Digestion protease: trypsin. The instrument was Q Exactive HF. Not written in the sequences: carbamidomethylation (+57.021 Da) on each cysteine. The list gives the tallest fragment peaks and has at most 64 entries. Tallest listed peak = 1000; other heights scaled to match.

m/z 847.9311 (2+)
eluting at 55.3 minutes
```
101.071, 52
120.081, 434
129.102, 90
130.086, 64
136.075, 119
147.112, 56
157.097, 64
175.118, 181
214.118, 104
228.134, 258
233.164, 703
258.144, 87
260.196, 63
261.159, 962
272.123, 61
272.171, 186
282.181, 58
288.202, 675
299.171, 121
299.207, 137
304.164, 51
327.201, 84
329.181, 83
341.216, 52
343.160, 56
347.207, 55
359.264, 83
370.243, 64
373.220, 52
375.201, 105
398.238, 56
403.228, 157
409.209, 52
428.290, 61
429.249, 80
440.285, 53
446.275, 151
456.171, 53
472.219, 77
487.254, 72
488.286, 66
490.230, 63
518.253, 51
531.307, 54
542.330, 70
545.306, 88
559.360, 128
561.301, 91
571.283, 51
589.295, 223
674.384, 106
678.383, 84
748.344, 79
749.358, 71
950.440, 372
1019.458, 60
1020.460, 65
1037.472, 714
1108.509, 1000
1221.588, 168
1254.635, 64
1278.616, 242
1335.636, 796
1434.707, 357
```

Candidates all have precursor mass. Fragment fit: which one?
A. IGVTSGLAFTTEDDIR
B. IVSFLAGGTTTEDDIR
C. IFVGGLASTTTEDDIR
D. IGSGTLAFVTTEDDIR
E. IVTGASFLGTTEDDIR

Answer: C
b and y ions with a match: 5 for A, 6 for B, 13 for C, 6 for D and 5 for E.

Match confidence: 99%
Fragment assignments:
  120.081 immonium F
  129.102 int. VG-CO
  157.097 int. VG
  175.118 y1
  214.118 int. VGG
  228.134 int. GGL
  233.164 a2
  261.159 b2
  288.202 y2
  299.171 int. GGLA
  304.164 int. FVG
  327.201 int. VGGL
  329.181 int. GLAS
  403.228 y3
  518.253 y4
  748.344 y6
  950.440 y8
  1019.458 y9-H2O
  1020.460 y9-H2O isotope
  1037.472 y9
  1108.509 y10
  1221.588 y11
  1278.616 y12
  1335.636 y13
  1434.707 y14